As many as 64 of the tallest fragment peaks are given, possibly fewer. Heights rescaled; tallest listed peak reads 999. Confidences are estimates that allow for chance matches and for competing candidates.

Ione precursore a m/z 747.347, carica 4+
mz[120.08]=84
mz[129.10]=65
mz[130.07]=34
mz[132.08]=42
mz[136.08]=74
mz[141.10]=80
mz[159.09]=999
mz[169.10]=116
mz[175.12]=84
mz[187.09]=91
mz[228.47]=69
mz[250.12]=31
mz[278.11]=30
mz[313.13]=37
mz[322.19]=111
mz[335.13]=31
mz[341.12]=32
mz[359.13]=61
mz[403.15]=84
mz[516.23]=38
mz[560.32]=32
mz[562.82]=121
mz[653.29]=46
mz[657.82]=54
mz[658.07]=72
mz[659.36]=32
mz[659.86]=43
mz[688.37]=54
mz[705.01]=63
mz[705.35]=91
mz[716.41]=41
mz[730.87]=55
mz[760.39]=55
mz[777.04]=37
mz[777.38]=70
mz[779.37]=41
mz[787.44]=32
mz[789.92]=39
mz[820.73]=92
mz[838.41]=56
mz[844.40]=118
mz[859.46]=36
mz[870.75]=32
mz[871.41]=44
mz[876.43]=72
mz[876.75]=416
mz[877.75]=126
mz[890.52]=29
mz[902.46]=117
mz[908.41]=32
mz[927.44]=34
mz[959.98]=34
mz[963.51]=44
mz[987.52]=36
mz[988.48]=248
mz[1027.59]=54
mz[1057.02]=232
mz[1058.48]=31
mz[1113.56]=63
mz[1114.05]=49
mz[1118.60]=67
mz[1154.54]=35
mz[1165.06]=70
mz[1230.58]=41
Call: DGWPAMCIHGDKSQPERDWVLNEFR, almost certain, 99%
Molecular formula: C131H192N38O39S2
Theoretical neutral mass: 2985.3650 Da
Intensity explained: 70%
Species: Homo sapiens
Residues whose order the peaks leave open: D1-W3, S13-Q14, P15-D18, W19-E23
Ions assigned:
| m/z | ion |
|---|---|
| 159.09 | immonium W |
| 876.75 | y22+++ |
| 988.48 | y16++ |
| 1057.02 | y17++ |
| 844.40 | y21+++ |
| 902.46 | y14++ |
| 169.10 | int PA |
| 322.19 | y2 |
| 820.73 | y20+++ |
| 705.35 | y17+++ isotope |
| 403.15 | int PAMC |
| 120.08 | immonium F |
| 175.12 | y1 |
| 141.10 | int PA-CO |
| 658.07 | y22++++ isotope |
| 1165.06 | y19++ |
| 777.38 | y19+++ isotope |
| 705.01 | y17+++ |
| 1113.56 | y18++ |
| 359.13 | b3 |
| 838.41 | y13++ |
| 730.87 | y11++ |
| 760.39 | y6-NH3 |
| 657.82 | y22++++ |
| 653.29 | int PAMCIH |
| 963.51 | y7 |
| 1230.58 | y20++ |
| 516.23 | int PAMCI |
| 777.04 | y19+++ |
| 959.98 | y15++ |
| 341.12 | b3-H2O |

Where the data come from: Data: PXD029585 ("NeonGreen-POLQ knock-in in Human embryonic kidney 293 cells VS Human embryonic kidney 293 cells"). Organism: Homo sapiens. The sample: strain: HEK-293T; material: nuclear extract; extract: mNeonGreen-Trap immunoprecipitation. Protease: trypsin. Instrument used: Orbitrap Exploris 480. Fragmentation used: HCD.